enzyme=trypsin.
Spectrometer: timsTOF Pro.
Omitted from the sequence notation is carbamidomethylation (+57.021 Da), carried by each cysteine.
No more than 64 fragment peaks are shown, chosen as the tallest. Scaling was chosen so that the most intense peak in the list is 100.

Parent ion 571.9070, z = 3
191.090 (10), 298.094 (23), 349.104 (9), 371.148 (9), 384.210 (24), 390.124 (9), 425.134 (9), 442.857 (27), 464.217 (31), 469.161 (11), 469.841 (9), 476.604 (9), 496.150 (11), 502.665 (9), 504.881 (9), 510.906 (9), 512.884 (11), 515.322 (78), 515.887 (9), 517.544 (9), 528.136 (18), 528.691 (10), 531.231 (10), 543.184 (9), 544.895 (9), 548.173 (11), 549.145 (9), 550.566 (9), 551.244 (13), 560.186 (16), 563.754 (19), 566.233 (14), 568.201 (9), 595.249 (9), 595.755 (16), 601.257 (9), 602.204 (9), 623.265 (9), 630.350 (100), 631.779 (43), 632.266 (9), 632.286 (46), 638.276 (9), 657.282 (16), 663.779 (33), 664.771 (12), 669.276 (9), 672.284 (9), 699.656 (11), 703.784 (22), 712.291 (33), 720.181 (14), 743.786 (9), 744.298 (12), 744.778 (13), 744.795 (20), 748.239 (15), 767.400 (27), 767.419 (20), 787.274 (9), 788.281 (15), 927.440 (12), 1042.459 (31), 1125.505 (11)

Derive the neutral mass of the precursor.
The value is 1712.699 Da, the product of (m/z − 1.00728) and 3.

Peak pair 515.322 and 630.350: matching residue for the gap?
With a residue mass of 115.027, aspartate (D) matches the gap of 115.028.

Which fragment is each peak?
384.21 y6^2
442.86 y10^3
464.22 y7^2
515.32 y4
566.23 precursor-NH3^3
595.25 y9^2
630.35 y5
631.78 y10-CH4SO^2
632.29 y10-CH4SO^2 13C
663.78 y10^2
743.79 y11^2
767.42 y6
787.27 b6
927.44 y7
1042.46 y8

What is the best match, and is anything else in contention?
NLCHM[Oxidation]DCHDLLNR
Confidence: 99%
Lower-ranked matches: n/a